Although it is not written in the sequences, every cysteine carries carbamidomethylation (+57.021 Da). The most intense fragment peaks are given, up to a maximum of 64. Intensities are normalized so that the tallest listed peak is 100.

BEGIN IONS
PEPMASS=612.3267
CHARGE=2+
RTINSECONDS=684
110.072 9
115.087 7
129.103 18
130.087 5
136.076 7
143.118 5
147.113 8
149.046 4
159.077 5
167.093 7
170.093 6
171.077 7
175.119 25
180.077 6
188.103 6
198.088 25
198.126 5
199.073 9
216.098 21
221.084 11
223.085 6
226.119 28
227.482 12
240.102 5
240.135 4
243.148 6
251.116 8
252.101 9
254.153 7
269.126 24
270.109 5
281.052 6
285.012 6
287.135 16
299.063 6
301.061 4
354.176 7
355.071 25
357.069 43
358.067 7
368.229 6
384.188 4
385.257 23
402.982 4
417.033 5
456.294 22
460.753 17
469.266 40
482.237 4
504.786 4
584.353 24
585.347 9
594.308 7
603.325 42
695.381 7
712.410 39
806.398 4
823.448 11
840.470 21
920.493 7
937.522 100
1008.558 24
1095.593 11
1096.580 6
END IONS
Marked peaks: 175.119 -> y1 +R, 385.257 -> y3 +PI, 456.294 -> y4 +A, 584.353 -> y5 +Q, 712.410 -> y6 +Q, 840.470 -> y7 +Q, 937.522 -> y8 +P, 469.266 -> y8(2+), 1008.558 -> y9 +A, 504.786 -> y9(2+), 1095.593 -> y10 +S, 216.098 -> b2 +QS, 287.135 -> b3 +A, 384.188 -> b4 +P, 368.229 -> y3-NH3, 695.381 -> y6-NH3, 823.448 -> y7-NH3, 920.493 -> y8-NH3, 460.753 -> y8-NH3(2+), 198.088 -> b2-H2O, 199.073 -> b2-NH3, 269.126 -> b3-H2O, 270.109 -> b3-NH3, 188.103 -> a2, 603.325 -> precursor-H2O(2+), 159.077 -> int SA, 198.126 -> int PQ-CO, 226.119 -> int PQ, 354.176 -> int PQQ, 482.237 -> int PQQQ
Ranking:
- QSAPQQQAPIR - 99%
Monoisotopic mass: 1222.6418 Da | Error: -2.4 ppm | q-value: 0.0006 | Measured neutral mass: 1222.639 Da | Stretches of unproven order: P9-I10

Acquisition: The proteins were cleaved with trypsin. Acquired on Q Exactive HF with HCD.